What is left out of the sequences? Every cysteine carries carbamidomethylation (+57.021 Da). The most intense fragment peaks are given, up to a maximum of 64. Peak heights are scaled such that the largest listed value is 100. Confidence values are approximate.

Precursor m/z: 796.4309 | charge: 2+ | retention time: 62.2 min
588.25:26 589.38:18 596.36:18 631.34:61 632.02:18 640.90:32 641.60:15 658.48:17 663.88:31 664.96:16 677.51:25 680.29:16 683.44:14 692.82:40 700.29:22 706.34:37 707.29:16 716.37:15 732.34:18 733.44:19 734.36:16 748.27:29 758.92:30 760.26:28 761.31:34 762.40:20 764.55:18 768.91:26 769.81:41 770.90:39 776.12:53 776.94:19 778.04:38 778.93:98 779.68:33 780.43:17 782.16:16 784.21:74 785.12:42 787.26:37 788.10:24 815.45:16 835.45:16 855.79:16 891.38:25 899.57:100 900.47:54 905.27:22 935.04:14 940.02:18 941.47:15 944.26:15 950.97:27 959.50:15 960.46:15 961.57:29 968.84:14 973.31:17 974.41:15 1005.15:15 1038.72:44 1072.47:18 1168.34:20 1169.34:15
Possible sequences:
* KFEDLNLTEELLK (85%)
Modified residues: none | Theoretical neutral mass: 1590.8505 Da | Intensity explained: 10% | Cleavages seen: 3 of 12 | Measured neutral mass: 1590.847 Da
What each peak is: 631.34 y5, 732.34 y6, 959.50 y8, 961.57 b8, 1072.47 b9-18 or y9, 787.26 parent-18^2

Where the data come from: Digested with trypsin. Precursor fragmentation: CID. MS2 resolution: low (0.5 m/z tolerance).